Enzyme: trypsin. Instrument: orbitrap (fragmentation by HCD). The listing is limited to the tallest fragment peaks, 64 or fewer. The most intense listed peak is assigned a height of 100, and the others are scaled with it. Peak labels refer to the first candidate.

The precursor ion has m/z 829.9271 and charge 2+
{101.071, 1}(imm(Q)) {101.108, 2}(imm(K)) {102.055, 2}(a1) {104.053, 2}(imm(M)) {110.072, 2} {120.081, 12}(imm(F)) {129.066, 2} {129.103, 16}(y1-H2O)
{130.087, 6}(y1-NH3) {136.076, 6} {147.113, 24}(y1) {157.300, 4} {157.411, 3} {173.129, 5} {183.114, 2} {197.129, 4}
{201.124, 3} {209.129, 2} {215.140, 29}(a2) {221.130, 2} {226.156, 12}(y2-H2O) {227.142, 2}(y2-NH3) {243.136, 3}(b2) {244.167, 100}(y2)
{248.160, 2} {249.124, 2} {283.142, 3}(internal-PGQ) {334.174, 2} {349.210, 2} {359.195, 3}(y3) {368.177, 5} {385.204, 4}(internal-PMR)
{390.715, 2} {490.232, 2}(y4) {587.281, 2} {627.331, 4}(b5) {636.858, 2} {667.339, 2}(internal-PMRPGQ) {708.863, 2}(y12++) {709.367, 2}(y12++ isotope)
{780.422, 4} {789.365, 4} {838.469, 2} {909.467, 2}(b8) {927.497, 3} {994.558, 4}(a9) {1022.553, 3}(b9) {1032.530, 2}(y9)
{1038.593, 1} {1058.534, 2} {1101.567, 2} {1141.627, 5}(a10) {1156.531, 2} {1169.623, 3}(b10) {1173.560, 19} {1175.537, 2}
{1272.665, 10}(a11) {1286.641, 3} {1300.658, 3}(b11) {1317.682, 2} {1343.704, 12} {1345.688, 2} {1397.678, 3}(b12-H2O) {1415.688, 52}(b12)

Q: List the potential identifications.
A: EIPMRPGQLFMDPK
Match probability: 99%

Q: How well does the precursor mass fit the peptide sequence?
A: By calculation the m/z is 829.9233, which means an error of +4.6 ppm.

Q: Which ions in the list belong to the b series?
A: b2, b5, b8, b9, b10, b11 and b12.

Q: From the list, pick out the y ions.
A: y1, y2, y3, y4, y9 and y12.

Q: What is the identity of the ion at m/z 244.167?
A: Ion y2 is the peak at m/z 244.167: the last 2 residues (PK), charge 1+.